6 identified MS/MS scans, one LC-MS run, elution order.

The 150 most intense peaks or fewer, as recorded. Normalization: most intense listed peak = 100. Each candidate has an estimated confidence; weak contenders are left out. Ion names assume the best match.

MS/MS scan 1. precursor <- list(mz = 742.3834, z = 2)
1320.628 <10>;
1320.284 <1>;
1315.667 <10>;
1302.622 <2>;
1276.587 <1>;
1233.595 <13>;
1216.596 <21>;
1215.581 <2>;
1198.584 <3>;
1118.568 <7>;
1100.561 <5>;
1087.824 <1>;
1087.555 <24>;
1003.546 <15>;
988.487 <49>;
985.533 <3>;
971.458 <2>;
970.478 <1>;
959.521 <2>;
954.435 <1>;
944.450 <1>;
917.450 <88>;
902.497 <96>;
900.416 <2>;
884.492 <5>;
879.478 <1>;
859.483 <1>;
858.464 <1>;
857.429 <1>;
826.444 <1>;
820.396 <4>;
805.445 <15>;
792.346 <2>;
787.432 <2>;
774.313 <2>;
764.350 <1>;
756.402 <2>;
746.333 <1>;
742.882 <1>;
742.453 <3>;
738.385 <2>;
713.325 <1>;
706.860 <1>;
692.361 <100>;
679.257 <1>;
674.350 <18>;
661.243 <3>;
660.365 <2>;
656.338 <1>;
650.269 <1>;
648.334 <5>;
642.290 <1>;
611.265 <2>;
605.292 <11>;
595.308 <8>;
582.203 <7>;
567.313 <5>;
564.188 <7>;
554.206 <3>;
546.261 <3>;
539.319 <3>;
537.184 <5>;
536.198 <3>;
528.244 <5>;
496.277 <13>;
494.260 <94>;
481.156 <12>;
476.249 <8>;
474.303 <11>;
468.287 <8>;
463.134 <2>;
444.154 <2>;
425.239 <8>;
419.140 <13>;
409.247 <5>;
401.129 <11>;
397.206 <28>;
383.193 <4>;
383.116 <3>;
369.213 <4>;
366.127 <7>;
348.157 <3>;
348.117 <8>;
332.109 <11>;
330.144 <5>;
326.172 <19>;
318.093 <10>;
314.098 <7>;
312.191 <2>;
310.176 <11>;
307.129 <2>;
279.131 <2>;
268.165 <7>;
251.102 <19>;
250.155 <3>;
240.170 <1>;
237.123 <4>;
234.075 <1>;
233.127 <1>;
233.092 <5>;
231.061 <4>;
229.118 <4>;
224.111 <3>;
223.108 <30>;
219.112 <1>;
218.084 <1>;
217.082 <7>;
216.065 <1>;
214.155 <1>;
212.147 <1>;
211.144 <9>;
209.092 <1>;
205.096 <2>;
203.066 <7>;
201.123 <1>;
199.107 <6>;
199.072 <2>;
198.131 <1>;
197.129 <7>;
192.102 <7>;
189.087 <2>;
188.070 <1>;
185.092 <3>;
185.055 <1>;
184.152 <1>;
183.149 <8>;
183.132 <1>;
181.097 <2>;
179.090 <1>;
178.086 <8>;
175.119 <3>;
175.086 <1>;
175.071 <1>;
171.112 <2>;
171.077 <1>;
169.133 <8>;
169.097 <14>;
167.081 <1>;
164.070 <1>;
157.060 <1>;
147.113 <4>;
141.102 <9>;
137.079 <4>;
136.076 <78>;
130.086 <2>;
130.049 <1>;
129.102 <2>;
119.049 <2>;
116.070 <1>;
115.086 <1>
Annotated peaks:
m/z 175.119: y1
m/z 474.303: y4
m/z 660.365: y6
m/z 820.396: y7
m/z 917.450: y8
m/z 988.487: y9
m/z 1087.555: y10
m/z 1216.596: y11
m/z 1315.667: y12
m/z 706.860: y13^2+
m/z 169.097: b2
m/z 268.165: b3
m/z 397.206: b4
m/z 496.277: b5
m/z 567.313: b6
m/z 900.416: y8-17
m/z 970.478: y9-18
m/z 971.458: y9-17
m/z 1198.584: y11-18
m/z 250.155: b3-18
m/z 141.102: a2
m/z 240.170: a3
m/z 369.213: a4
m/z 539.319: a6
m/z 326.172: internal PVE
m/z 425.239: internal PVEV
m/z 444.154: internal PC[Carbamidomethyl]AD
m/z 642.290: internal PC[Carbamidomethyl]ADVV
Suggested sequence: APVEVAPC[Carbamidomethyl]ADVVTR (near certain, 99%)
Chemical formula: C63H106N18O21S
Matched intensity: 28%
Measured neutral mass: 1482.752 Da

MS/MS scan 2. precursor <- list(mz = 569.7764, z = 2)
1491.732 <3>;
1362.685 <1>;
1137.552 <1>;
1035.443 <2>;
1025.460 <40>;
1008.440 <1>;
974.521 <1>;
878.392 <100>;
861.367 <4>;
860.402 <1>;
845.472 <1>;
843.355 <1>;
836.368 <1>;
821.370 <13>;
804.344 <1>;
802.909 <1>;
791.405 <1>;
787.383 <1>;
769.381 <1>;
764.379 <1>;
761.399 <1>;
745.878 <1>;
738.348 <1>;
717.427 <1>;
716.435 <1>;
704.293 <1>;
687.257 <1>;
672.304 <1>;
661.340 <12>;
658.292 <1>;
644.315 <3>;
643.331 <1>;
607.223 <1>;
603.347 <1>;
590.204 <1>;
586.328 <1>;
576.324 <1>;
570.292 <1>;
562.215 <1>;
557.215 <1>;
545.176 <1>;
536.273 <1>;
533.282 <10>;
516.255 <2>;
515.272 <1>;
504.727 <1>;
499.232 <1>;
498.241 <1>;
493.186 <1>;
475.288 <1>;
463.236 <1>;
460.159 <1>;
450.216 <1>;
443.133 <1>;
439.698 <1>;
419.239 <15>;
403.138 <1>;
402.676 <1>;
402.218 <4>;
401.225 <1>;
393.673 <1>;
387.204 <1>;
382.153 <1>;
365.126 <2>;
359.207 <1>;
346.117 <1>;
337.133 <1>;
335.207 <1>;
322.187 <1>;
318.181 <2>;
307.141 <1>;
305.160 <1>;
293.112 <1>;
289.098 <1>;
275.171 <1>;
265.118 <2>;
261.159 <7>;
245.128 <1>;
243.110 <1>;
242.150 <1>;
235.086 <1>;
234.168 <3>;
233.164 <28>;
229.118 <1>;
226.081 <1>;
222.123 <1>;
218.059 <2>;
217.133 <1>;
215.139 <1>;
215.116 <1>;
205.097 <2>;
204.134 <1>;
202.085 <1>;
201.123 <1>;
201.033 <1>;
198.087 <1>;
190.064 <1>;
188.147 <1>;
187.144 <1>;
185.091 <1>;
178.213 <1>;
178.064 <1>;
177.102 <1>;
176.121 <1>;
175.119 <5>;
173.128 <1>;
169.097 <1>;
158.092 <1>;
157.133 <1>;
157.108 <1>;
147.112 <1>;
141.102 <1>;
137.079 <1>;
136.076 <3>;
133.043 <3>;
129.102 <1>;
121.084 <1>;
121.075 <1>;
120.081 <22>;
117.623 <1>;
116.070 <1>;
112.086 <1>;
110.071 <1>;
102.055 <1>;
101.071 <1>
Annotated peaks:
m/z 175.119: y1
m/z 322.187: y2
m/z 419.239: y3
m/z 533.282: y4
m/z 661.340: y5
m/z 821.370: y6
m/z 878.392: y7
m/z 439.698: y7^2+
m/z 1025.460: y8
m/z 261.159: b2
m/z 318.181: b3
m/z 157.108: y1-18
m/z 158.092: y1-17
m/z 305.160: y2-17
m/z 402.218: y3-17
m/z 515.272: y4-18
m/z 516.255: y4-17
m/z 644.315: y5-17
m/z 804.344: y6-17
m/z 402.676: y6-17^2+
m/z 861.367: y7-17
m/z 1008.440: y8-17
m/z 233.164: a2
m/z 177.102: internal FG-28
m/z 190.064: internal GC[Carbamidomethyl]-28
m/z 205.097: internal FG
m/z 217.133: internal PF-28
m/z 218.059: internal GC[Carbamidomethyl]
m/z 243.110: internal QN
m/z 245.128: internal PF
m/z 289.098: internal C[Carbamidomethyl]Q
m/z 346.117: internal GC[Carbamidomethyl]Q
m/z 365.126: internal FGC[Carbamidomethyl]
m/z 403.138: internal C[Carbamidomethyl]QN
m/z 460.159: internal GC[Carbamidomethyl]QN
m/z 493.186: internal FGC[Carbamidomethyl]Q
m/z 101.071: immonium Q
m/z 112.086: immonium R-17
m/z 120.081: immonium F
m/z 133.043: immonium C(cam)
m/z 121.084: immonium F iso1
m/z 176.121: y1 iso1
m/z 234.168: a2 iso1
Suggested sequence: IFGC[Carbamidomethyl]QNPFR (near certain, 99%)
Chemical formula: C51H75N15O13S
Matched intensity: 87%
Measured neutral mass: 1137.538 Da

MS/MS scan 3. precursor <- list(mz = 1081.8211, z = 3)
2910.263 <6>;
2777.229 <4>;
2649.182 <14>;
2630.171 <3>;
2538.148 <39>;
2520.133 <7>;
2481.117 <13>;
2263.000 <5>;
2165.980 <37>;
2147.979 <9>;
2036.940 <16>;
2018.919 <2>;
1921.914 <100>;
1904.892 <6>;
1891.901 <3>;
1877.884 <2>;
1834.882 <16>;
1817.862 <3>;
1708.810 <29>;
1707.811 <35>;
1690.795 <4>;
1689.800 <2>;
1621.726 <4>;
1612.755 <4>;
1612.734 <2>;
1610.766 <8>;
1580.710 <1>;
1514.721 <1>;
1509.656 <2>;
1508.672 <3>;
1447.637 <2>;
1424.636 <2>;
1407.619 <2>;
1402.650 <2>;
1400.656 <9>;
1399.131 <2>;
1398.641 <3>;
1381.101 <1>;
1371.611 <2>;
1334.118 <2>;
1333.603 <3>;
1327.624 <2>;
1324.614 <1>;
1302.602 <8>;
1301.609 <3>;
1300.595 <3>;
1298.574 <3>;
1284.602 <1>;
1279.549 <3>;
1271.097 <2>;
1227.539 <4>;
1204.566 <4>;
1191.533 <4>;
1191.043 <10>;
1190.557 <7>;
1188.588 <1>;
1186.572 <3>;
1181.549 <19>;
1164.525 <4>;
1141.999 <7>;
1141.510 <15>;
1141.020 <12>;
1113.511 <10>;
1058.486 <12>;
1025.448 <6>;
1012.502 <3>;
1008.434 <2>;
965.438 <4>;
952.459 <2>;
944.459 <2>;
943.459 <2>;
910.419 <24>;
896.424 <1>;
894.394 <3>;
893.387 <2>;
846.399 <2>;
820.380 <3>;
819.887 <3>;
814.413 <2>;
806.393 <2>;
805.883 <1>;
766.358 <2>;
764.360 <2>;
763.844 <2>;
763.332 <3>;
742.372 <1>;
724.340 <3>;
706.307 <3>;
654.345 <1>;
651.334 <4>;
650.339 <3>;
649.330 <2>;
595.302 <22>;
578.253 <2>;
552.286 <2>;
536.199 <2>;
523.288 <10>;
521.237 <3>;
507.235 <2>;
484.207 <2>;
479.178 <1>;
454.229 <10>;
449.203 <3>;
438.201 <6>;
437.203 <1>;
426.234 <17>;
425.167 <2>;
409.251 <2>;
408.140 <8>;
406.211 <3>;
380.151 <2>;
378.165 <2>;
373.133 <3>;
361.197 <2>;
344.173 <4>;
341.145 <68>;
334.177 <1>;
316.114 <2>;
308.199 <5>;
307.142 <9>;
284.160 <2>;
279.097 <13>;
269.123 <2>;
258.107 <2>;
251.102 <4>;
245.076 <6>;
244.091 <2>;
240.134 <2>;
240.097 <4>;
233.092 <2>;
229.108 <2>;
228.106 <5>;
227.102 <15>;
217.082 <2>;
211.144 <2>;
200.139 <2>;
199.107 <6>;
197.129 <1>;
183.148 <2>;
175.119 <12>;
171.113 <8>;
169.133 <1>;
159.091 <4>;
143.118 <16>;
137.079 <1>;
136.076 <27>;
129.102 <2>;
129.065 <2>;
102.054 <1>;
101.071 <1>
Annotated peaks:
m/z 175.119: y1
m/z 361.197: y2
m/z 595.302: y4
m/z 724.340: y5
m/z 910.419: y6
m/z 1025.448: y7
m/z 1181.549: y8
m/z 1424.636: y10
m/z 819.887: y12^2+
m/z 1834.882: y14
m/z 1921.914: y15
m/z 2036.940: y16
m/z 2165.980: y17
m/z 1141.020: y18^2+
m/z 1190.557: y19^2+
m/z 2481.117: y20
m/z 2538.148: y21
m/z 1333.603: y22^2+
m/z 2910.263: y24
m/z 171.113: b2
m/z 334.177: b3
m/z 449.203: b4
m/z 578.253: b5
m/z 706.307: b6
m/z 763.332: b7
m/z 2520.133: b22
m/z 2649.182: b23
m/z 344.173: y2-17
m/z 507.235: y3-17
m/z 893.387: y6-17
m/z 1008.434: y7-17
m/z 1164.525: y8-17
m/z 1279.549: y9-17
m/z 1407.619: y10-17
m/z 1508.672: y11-17
m/z 1621.726: y12-17
m/z 1817.862: y14-17
m/z 1904.892: y15-17
m/z 952.459: y15-18^2+
m/z 2018.919: y16-18
m/z 2147.979: y17-18
m/z 2263.000: y18-18
m/z 1324.614: y22-18^2+
m/z 2777.229: y23-18
m/z 143.118: a2
m/z 169.133: internal PV-28
m/z 197.129: internal PV
m/z 217.082: internal DE-28
m/z 240.097: internal EQ-18
m/z 244.091: internal QD
m/z 245.076: internal DE
m/z 251.102: internal YD-28
m/z 258.107: internal EQ
m/z 279.097: internal YD
m/z 284.160: internal SPV
m/z 373.133: internal DEQ
m/z 378.165: internal VYD
m/z 408.140: internal YDE
m/z 536.199: internal YDEQ
m/z 654.345: internal PVLTQD
m/z 101.071: immonium Q
m/z 102.054: immonium E
m/z 136.076: immonium Y
m/z 159.091: immonium W
m/z 137.079: immonium Y iso1
Suggested sequence: AVYDEQGTVDEDSPVLTQDRDWEAYWR (near certain, 99%)
Chemical formula: C142H203N37O51
Matched intensity: 55%
Measured neutral mass: 3242.441 Da

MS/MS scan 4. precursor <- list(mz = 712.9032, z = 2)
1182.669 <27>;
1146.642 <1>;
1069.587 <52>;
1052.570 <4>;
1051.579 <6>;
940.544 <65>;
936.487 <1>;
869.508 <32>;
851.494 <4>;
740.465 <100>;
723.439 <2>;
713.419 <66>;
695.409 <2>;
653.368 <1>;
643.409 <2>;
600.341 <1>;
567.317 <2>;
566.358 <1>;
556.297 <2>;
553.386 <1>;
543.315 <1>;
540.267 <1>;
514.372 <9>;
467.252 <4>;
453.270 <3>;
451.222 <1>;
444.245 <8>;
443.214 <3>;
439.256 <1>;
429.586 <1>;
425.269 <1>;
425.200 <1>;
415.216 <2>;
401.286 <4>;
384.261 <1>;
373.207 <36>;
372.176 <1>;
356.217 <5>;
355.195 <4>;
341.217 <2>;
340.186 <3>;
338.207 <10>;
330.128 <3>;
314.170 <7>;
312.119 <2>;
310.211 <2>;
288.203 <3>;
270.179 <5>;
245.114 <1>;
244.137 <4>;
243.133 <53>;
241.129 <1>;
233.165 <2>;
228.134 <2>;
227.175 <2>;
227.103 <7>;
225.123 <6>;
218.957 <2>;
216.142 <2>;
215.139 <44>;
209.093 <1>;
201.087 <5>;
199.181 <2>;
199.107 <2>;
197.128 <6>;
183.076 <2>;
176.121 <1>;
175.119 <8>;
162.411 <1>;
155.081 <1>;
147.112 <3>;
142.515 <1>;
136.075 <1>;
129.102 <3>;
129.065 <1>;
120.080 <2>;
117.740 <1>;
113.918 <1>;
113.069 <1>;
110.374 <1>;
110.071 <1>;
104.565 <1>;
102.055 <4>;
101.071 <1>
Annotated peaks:
m/z 175.119: y1
m/z 288.203: y2
m/z 401.286: y3
m/z 514.372: y4
m/z 643.409: y5
m/z 740.465: y6
m/z 869.508: y7
m/z 940.544: y8
m/z 1069.587: y9
m/z 1182.669: y10
m/z 243.133: b2
m/z 356.217: b3
m/z 556.297: b5
m/z 384.261: y3-17
m/z 723.439: y6-17
m/z 851.494: y7-18
m/z 1051.579: y9-18
m/z 225.123: b2-18
m/z 338.207: b3-18
m/z 467.252: b4-18
m/z 102.055: a1
m/z 215.139: a2
m/z 183.076: internal EA-18
m/z 199.107: internal EP-28
m/z 199.181: internal LL-28
m/z 201.087: internal EA
m/z 209.093: internal EP-18
m/z 227.103: internal EP
m/z 227.175: internal LL
m/z 312.119: internal EAE-18
m/z 314.170: internal LEA
m/z 330.128: internal EAE
m/z 340.186: internal PEL
m/z 443.214: internal LEAE
m/z 453.270: internal PELL
m/z 176.121: y1 iso1
m/z 216.142: a2 iso1
m/z 244.137: b2 iso1
Suggested sequence: ELLEAEPELLLR (near certain, 99%)
Chemical formula: C64H109N15O21
Matched intensity: 73%
Measured neutral mass: 1423.792 Da

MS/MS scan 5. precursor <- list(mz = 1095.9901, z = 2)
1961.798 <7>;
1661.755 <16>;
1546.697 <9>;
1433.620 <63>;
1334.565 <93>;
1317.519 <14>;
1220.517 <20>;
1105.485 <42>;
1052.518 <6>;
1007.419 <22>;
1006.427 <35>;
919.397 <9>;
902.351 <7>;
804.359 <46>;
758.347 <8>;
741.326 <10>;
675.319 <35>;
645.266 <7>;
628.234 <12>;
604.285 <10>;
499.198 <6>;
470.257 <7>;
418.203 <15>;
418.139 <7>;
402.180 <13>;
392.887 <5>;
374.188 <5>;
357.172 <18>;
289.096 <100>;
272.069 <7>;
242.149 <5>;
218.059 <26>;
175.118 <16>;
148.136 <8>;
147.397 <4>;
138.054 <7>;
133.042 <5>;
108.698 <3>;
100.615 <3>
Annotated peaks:
m/z 175.118: y1
m/z 418.203: y3
m/z 604.285: y4
m/z 675.319: y5
m/z 804.359: y6
m/z 919.397: y7
m/z 1006.427: y8
m/z 1105.485: y9
m/z 1220.517: y10
m/z 1334.565: y11
m/z 1433.620: y12
m/z 1546.697: y13
m/z 218.059: b2
m/z 289.096: b3
m/z 402.180: b4
m/z 645.266: b6
m/z 758.347: b7
m/z 902.351: y7-17
m/z 1317.519: y11-17
m/z 628.234: b6-17
m/z 741.326: b7-17
m/z 133.042: a1
m/z 374.188: a4
m/z 242.149: internal GAL
m/z 470.257: internal LENL
Suggested sequence: C[Carbamidomethyl]GALENLVNDVSDEAWNER (near certain, 99%)
Chemical formula: C90H139N27O35S
Matched intensity: 84%
Measured neutral mass: 2189.966 Da

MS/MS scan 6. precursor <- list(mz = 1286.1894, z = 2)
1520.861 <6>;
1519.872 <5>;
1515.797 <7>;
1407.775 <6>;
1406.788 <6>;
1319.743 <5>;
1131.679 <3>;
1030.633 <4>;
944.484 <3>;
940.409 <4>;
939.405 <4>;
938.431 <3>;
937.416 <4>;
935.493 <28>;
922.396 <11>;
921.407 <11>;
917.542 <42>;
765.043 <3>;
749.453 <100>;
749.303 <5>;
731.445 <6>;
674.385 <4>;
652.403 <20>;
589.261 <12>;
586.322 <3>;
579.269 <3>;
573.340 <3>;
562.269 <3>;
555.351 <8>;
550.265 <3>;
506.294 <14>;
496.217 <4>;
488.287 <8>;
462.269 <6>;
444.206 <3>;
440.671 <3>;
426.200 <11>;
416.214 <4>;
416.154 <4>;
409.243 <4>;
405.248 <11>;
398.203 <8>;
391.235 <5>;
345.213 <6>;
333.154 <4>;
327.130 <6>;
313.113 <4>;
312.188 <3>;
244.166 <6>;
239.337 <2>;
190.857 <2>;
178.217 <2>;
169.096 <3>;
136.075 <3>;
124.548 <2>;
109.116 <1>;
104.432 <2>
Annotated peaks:
m/z 244.166: y2
m/z 345.213: y3
m/z 555.351: y5
m/z 652.403: y6
m/z 749.453: y7
m/z 917.542: y9
m/z 1030.633: y10
m/z 1131.679: y11
m/z 1319.743: y13
m/z 1406.788: y14
m/z 1519.872: y15
m/z 444.206: b5
m/z 731.445: y7-18
m/z 313.113: b4-18
m/z 426.200: b5-18
m/z 589.261: b6-18
m/z 921.407: b9-18
m/z 922.396: b9-17
m/z 416.214: a5
m/z 169.096: internal PA
m/z 333.154: internal FNA
m/z 405.248: internal PPPI
m/z 409.243: internal PPIT
m/z 496.217: internal YFNA
m/z 506.294: internal PPPIT
m/z 573.340: internal PAPPPI
m/z 136.075: immonium Y
Suggested sequence: EGSGLYFNAIISTSTIPAPPPITPK (near certain, 99%)
Chemical formula: C119H187N27O36
Matched intensity: 69%
Measured neutral mass: 2570.364 Da

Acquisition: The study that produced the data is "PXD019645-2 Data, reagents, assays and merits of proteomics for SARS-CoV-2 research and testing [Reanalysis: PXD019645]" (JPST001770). The study provides deep-scale proteomes of cell lines used in SARS-CoV-2 research (Calu-3, Caco-2, ACE2-transfected A549 and Vero E6) and follows proteome changes in Vero E6 cells on viral infection. It also builds spectral libraries for DIA and PRM assays of SARS-CoV-2 proteins. Protease: trypsin. The instrument in this experiment was Orbitrap Fusion Lumos.